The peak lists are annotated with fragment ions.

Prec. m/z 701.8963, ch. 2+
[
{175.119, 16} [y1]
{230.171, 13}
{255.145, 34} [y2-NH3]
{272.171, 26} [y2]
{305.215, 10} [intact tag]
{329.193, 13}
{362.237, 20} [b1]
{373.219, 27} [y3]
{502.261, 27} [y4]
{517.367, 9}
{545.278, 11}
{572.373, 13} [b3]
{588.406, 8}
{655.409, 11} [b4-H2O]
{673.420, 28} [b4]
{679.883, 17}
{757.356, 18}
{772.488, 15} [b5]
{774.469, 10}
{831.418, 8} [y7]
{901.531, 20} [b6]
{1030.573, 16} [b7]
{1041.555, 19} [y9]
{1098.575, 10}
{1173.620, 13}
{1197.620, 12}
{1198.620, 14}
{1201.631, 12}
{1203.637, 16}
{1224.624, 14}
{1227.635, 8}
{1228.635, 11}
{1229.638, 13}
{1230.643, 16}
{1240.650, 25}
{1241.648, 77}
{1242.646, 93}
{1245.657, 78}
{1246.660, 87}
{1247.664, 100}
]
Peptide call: (+304.21)-GPLTVEETPR
Certainty: firm
PTMs: a TMTpro tag on the N-terminus
Monoisotopic mass: 1401.7788 Da
Mass error: -0.6 ppm
From protein: Mediator of DNA damage checkpoint protein 1 (MDC1, Q14676)
Species: Homo sapiens
Residues whose order the peaks leave open: P2-L3

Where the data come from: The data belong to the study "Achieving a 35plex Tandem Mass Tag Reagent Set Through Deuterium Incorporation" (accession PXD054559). This sample is of Homo sapiens origin. Conditions of this sample: material: cells. Enzyme: trypsin. Ion dissociation was performed by HCD.